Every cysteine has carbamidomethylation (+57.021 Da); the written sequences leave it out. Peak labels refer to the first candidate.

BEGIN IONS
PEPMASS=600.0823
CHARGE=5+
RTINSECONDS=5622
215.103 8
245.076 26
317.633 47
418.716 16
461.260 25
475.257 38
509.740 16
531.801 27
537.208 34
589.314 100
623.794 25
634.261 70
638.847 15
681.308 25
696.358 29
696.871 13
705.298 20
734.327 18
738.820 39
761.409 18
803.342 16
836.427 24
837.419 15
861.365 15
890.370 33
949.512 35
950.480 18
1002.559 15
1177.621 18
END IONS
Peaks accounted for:
| m/z | ion |
|---|---|
| 215.103 | internal-DV |
| 245.076 | internal-DE |
| 317.633 | y5^2+ |
| 418.716 | b8^2+ |
| 475.257 | b9^2+ |
| 509.740 | y9^2+ |
| 531.801 | b10^2+ |
| 537.208 | y4 |
| 589.314 | b11^2+ |
| 623.794 | y11^2+ |
| 634.261 | y5 |
| 638.847 | b12^2+ |
| 681.308 | y12^2+ |
| 696.358 | b13^2+ |
| 705.298 | y6 |
| 738.820 | y13^2+ |
| 803.342 | y14^2+ |
| 836.427 | b8 |
| 890.370 | y8 |
| 949.512 | b9 |
| 1177.621 | b11 |
First choice: VKLDHDGAILDVDEDDVEKANAPSCDR (confidence 0.99)
PTMs: only the fixed ones | Calculated mass: 2995.3829 Da | Mass error: -2.6 ppm | Bond coverage: 14 of 26 | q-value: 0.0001 | Protein's organism: Homo sapiens | Residues whose order the peaks leave open: V1-A8, V17-E18, A20-N21, S24-R27

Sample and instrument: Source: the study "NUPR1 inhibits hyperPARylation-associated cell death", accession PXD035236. Taxonomy: Homo sapiens. Conditions of this sample: strain: MiaPaCa-2; material: cell lysate immunoprecipitate; genotype: Flag-NUPR1 overexpression; treatment: control (complete DMEM); time: 24 h; extract: anti-Flag immunoprecipitation. The proteins had been digested by trypsin. Recorded with HCD fragmentation (instrument: Q Exactive Plus).